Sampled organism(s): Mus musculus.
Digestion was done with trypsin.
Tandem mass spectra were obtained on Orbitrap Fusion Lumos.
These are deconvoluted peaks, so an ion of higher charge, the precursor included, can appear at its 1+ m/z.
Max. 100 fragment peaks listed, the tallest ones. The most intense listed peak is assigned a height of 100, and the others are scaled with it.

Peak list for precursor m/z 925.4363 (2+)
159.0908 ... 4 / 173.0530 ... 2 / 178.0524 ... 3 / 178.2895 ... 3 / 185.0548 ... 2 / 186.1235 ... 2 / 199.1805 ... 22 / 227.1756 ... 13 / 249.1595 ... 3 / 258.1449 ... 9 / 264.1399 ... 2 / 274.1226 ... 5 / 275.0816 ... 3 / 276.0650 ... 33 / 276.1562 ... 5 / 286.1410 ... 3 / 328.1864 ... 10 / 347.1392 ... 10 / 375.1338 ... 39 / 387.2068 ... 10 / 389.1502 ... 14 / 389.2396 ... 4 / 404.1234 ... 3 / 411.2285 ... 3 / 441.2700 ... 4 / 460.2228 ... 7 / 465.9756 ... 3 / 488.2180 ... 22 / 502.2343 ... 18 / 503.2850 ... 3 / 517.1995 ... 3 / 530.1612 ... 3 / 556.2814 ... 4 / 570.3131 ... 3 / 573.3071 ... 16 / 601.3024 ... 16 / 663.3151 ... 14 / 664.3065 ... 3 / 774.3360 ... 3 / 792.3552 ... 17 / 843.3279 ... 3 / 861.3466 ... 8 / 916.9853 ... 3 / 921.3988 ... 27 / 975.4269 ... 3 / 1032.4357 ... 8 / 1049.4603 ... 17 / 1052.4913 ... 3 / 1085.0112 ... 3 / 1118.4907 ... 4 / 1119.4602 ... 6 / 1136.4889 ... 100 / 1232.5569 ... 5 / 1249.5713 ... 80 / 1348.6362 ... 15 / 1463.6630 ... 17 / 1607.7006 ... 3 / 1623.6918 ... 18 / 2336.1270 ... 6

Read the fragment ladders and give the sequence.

The neutral mass of the precursor (m/z 925.4363, 2+) is 1848.858 Da.

y ions in order from the C-terminus, measured from water plus a proton (19.018):
y2 276.1562: +257.1384 = tentatively E + K, or R + T, order unknown
y3 389.2396: +113.0834 = L/I
y4 503.2850: +114.0454 = N
y5 663.3151: +160.0301 = C(+57.02)
y6 792.3552: +129.0401 = E
y7 921.3988: +129.0436 = E
y8 1049.4603: +128.0615 = Q
y9 1136.4889: +87.0286 = S
y10 1249.5713: +113.0824 = L/I
y11 1348.6362: +99.0649 = V
y12 1463.6630: +115.0268 = D
y13 1623.6918: +160.0288 = C(+57.02)
From the last y ion up to MH+: 226.17 = a mass that would fit L/I + L/I

b ladder, read from the N-terminal end, beginning with a proton (1.007):
b2 227.1756: +226.1683 = a mass that would fit L/I + L/I
b3 387.2068: +160.0312 = C(+57.02)
b4 502.2343: +115.0275 = D
b5 601.3024: +99.0681 = V

So far the sequence reads [gap 226.1683]C[Carbamidomethyl]DVLSQEEC[Carbamidomethyl]NL[gap 257.1384], with masses in place of the unread parts. L = Leu or Ile.

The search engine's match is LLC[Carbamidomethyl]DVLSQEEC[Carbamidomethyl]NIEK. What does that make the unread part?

226.1683 = LL (calculated 226.168)
257.1384 = EK (calculated 257.138)
Its calculated mass is 1848.860 Da, and the precursor gives 1848.858.

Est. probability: 99%
Explained peaks: 1136.4889 -> y9; 1249.5713 -> y10; 375.1338 -> int. C[Carbamidomethyl]DV; 276.0650 -> int. C[Carbamidomethyl]D; 921.3988 -> y7; 488.2180 -> int. LC[Carbamidomethyl]DV; 199.1805 -> a2; 502.2343 -> b4; 1623.6918 -> y13; 792.3552 -> y6; 1463.6630 -> y12; 1049.4603 -> y8; 573.3071 -> a5; 601.3024 -> b5; 1348.6362 -> y11; 389.1502 -> int. LC[Carbamidomethyl]D; 663.3151 -> y5; 227.1756 -> b2; 328.1864 -> int. DVL; 387.2068 -> b3; 258.1449 -> y2-H2O; 1032.4357 -> y8-NH3; 1119.4602 -> y9-NH3; 276.1562 -> y2; 274.1226 -> int. LC[Carbamidomethyl]; 1232.5569 -> y10-NH3; 1118.4907 -> y9-H2O; 389.2396 -> y3; 774.3360 -> y6-H2O; 503.2850 -> y4; 275.0816 -> int. C[Carbamidomethyl]N; 404.1234 -> int. EC[Carbamidomethyl]N